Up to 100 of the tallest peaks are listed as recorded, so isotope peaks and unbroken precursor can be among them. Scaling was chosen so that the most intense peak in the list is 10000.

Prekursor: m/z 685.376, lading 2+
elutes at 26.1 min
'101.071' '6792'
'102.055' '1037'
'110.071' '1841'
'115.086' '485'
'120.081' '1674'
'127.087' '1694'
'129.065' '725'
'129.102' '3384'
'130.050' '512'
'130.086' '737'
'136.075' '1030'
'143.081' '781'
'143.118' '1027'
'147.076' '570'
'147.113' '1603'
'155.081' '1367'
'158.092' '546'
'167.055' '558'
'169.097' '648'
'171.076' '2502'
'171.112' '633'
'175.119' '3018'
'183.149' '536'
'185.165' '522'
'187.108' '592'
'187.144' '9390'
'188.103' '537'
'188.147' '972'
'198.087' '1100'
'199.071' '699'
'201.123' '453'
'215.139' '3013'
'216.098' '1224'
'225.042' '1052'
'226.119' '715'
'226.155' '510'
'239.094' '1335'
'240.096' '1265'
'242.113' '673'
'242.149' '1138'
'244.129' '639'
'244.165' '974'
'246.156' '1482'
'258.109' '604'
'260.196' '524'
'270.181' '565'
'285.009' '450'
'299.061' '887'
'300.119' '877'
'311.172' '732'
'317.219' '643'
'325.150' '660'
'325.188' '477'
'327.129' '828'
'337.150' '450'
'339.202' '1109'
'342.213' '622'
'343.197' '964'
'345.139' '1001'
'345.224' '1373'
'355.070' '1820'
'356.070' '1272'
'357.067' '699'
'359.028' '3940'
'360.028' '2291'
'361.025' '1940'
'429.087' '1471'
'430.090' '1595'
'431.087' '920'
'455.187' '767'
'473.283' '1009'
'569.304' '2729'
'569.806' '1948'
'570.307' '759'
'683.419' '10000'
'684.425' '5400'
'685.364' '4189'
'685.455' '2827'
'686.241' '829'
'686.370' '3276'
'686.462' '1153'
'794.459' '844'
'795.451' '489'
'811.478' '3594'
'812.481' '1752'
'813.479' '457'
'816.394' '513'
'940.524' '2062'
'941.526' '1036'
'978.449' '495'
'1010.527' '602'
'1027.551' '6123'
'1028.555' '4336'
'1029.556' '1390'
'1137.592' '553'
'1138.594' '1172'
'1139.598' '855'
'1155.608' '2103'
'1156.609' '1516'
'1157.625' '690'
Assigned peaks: y1 +R (175.12); y2 +A (246.16); y3 +V (345.22); y4 +Q (473.28); y6 +PL (683.42); y6++ (342.21); y7 +Q (811.48); y8 +E (940.52); y9 +S (1027.55); y10 +Q (1155.61); b2 +TL (215.14); b3 +Q (343.20); y1-NH3 (158.09); y7-NH3 (794.46); y9-NH3 (1010.53); y10-H2O (1137.59); y10-NH3 (1138.59); y10-H2O++ (569.30); b3-H2O (325.19); a2 (187.14); int. VA-CO (143.12); int. VA (171.11); int. QS-CO (188.10); int. QS-H2O (198.09); int. QS (216.10); int. QP (226.12); int. EQ-H2O (240.10); int. LQ (242.15); int. EQ (258.11); int. QSE-H2O (327.13); int. QPL (339.20); int. QSE (345.14); Imm-Q (101.07); Imm-E (102.06); a2 isotope (188.15); y10-H2O++ isotope (569.81); y10-H2O++ 2nd isotope (570.31); y6 isotope (684.43); y7 isotope (812.48); y7 2nd isotope (813.48); y8 isotope (941.53); y9 isotope (1028.56); y9 2nd isotope (1029.56); y10-NH3 isotope (1139.60); y10 isotope (1156.61)
Suggested sequence: TLQSEQPLQVAR, 99%
Calculated mass: 1368.7361 Da | Matched intensity: 58% | Protein match: 26S proteasome regulatory subunit 7 (PSMC2, P35998) | Position in protein: 86-97 | Observed mass: 1368.737 Da

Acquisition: Sample species: Homo sapiens. The sample: run type: fraction series; strain: MHCC97H; material: cells; health: hepatocellular carcinoma; method: Q Exactive, data-dependent LC-MS/MS. Peptides were fragmented with HCD.